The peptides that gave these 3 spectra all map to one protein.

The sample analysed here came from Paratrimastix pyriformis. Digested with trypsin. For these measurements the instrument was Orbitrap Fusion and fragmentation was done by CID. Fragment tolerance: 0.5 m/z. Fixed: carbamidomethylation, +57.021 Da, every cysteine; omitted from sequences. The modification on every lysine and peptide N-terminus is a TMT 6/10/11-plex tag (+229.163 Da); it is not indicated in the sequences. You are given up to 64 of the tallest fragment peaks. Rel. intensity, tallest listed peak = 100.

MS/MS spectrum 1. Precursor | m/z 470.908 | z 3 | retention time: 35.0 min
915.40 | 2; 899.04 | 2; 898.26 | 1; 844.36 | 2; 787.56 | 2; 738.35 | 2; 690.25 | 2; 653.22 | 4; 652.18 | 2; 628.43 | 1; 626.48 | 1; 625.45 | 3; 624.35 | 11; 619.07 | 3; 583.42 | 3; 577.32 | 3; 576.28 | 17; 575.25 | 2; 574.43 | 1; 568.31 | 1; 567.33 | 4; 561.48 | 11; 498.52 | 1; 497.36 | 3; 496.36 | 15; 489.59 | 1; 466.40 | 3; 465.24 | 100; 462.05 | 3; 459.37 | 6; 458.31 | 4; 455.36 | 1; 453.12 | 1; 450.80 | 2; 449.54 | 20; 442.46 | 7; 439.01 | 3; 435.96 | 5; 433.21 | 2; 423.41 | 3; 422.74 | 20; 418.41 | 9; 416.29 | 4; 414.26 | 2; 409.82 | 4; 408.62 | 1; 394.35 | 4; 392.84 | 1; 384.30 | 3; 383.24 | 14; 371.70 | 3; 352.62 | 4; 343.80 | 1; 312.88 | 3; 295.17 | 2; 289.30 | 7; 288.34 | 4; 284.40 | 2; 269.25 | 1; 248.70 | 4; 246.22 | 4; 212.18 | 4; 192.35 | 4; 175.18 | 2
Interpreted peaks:
y1	175.18
y2	246.22
y4^2	248.70
y6^2	312.88
y3	383.24
y3 13C	384.30
b5^2	394.35
b2	416.29
y8^2	418.41
b6^2	422.74
b7-18^2	449.54
b7^2	458.31
precursor-18^3	465.24
y4	496.36
y4 13C	497.36
y5	567.33
y5 13C	568.31
b3	576.28
b3 13C	577.32
b9^2	583.42
b10^2	619.07
y6	624.35
y6 13C	625.45
b6	844.36
b7	915.40
Peptide: GECPNGAIHAR
Certainty: 99%
Runners-up: none

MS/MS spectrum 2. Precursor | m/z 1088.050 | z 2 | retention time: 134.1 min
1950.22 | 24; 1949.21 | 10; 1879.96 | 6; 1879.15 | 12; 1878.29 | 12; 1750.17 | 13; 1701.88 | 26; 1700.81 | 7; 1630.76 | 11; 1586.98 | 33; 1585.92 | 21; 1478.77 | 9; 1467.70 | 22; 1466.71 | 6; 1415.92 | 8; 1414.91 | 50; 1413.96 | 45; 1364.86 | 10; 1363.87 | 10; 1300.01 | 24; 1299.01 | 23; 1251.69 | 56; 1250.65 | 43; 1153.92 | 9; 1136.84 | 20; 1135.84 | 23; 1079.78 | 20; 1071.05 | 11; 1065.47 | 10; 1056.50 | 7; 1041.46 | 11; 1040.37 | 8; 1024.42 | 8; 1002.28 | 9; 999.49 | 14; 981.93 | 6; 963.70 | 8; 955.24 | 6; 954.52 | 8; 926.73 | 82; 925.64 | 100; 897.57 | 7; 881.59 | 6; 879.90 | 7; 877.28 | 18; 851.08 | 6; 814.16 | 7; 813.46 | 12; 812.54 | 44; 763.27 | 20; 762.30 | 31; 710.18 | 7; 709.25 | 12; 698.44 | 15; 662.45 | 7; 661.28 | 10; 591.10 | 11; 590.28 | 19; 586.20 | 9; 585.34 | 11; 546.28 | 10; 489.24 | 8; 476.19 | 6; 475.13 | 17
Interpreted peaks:
b3	585.34
y5	590.28
b4	698.44
y7	762.30
y7 13C	763.27
b5	812.54
b5 13C	813.46
y15-18^2	851.08
y8	877.28
a6	897.57
b6	925.64
y9	1040.37
b8	1135.84
b8 13C	1136.84
y11	1250.65
b9	1299.01
y12	1363.87
y12 13C	1364.86
b10	1413.96
b10 13C	1414.91
b12	1585.92
y15-18	1700.81
y15-17	1701.88
b15	1949.21
Peptide: LNQLNLPLYDGDYEAAH
Certainty: 99%
Runners-up: none

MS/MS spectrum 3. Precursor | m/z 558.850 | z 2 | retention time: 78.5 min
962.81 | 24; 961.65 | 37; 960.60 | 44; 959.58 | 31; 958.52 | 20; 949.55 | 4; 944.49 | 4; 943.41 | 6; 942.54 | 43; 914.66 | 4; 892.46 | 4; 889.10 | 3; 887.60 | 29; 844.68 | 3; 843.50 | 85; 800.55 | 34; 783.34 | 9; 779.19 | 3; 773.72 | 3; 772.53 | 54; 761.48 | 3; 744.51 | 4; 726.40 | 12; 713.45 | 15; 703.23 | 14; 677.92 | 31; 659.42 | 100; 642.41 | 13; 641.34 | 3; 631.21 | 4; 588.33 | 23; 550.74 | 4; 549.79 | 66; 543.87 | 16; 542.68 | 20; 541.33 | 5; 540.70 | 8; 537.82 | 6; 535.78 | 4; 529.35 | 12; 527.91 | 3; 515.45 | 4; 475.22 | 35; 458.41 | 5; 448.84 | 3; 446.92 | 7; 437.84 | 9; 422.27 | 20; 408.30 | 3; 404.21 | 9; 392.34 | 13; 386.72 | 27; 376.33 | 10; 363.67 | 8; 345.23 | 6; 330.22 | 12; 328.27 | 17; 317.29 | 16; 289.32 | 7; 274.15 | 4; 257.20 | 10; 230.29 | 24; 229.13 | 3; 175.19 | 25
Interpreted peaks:
y1	175.19
y2-17	257.20
y2	274.15
a1	289.32
b1	317.29
y3-17	328.27
y3	345.23
a2	376.33
b2	404.21
y4	458.41
b3	475.22
y5	529.35
precursor-18^2	549.79
b4	588.33
b5-18	641.34
y6	642.41
b5	659.42
y7	713.45
a6	744.51
b6	772.53
b6 13C	773.72
y8	800.55
b7	843.50
b7 13C	844.68
a8	914.66
b8	942.54
b8 13C	943.41
Peptide: SSALAIAVR
Certainty: 99%
Runners-up: none

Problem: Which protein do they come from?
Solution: NADPH-dependent oxidoreductase (PAPYR_896, A0ABQ8UXJ1).

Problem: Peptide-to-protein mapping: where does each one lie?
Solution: SSALAIAVR (18-26), LNQLNLPLYDGDYEAAH (40-56), GECPNGAIHAR (170-180).

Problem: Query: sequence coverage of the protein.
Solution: Residues covered: 37; residues in the protein: 201; coverage: 18%.